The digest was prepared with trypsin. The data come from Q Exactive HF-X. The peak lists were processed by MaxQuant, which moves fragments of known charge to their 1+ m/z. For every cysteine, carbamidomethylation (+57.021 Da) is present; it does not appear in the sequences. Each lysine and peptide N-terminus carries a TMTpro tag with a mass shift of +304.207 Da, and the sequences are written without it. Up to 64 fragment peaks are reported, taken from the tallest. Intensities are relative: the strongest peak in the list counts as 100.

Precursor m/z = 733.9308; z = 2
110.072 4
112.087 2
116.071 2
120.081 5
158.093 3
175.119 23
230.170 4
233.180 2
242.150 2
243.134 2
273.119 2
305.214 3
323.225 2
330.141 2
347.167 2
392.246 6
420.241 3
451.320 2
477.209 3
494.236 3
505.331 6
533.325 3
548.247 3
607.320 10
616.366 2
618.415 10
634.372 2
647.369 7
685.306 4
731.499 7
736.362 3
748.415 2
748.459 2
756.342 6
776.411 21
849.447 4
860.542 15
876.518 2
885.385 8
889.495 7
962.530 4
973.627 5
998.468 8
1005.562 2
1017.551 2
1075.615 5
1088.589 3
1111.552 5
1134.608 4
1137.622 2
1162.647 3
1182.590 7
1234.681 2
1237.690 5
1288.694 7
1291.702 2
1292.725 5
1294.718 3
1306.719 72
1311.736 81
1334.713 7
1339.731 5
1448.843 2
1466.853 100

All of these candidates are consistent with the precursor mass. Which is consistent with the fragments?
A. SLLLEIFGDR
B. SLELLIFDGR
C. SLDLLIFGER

It's A: SLLLEIFGDR. Compare the matched b and y ions: 14 for A, 12 for B and 6 for C.

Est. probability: 99%
Fragment matches: y1 175.119 | y3 347.167 | y4 494.236 | y5 607.320 | y6 736.362 | y7 849.447 | y8 962.530 | y9 1075.615 | b1 392.246 | b2 505.331 | b3 618.415 | b4 731.499 | b5 860.542 | b6 973.627 | y1-NH3 158.093 | y2-NH3 273.119 | y3-NH3 330.141 | y4-NH3 477.209 | prec 1466.853 | immonium R-NH3 112.087 | immonium F 120.081 | intact tag 305.214